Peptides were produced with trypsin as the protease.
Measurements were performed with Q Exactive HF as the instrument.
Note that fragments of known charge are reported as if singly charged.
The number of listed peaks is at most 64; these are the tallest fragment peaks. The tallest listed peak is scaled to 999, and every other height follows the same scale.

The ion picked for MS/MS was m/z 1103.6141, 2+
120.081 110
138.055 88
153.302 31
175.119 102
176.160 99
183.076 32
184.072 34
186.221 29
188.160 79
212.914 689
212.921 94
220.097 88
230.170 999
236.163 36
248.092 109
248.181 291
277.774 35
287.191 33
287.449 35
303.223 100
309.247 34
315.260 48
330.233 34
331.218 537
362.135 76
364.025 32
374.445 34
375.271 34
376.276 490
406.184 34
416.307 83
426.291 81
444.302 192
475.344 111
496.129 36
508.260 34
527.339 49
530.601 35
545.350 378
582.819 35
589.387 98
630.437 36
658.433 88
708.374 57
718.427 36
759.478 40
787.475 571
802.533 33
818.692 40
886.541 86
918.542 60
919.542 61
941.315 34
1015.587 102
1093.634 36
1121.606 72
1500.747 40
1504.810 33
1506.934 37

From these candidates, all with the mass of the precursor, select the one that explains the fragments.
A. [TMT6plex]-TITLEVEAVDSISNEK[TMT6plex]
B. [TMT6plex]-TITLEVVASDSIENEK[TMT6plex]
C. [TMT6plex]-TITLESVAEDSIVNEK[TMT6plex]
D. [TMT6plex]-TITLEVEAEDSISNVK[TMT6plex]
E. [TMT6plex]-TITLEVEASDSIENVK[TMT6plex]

[TMT6plex]-TITLEVEASDSIENVK[TMT6plex], labeled E. Compare the matched b and y ions: 8 for A, 7 for B, 8 for C, 10 for D and 12 for E.

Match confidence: 0.99
Peak annotations: tag ion at 230.170, a1+ at 303.223, b1+ at 331.218, y1+ at 376.276, a2+ at 416.307, b2-H2O+ at 426.291, b2+ at 444.302, y2+ at 475.344, b3-H2O+ at 527.339, b3+ at 545.350, y3+ at 589.387, a4+ at 630.437, b4+ at 658.433, y4+ at 718.427, a5+ at 759.478, b5+ at 787.475, b6+ at 886.541, y6+ at 918.542, y6+ iso1 at 919.542, b7+ at 1015.587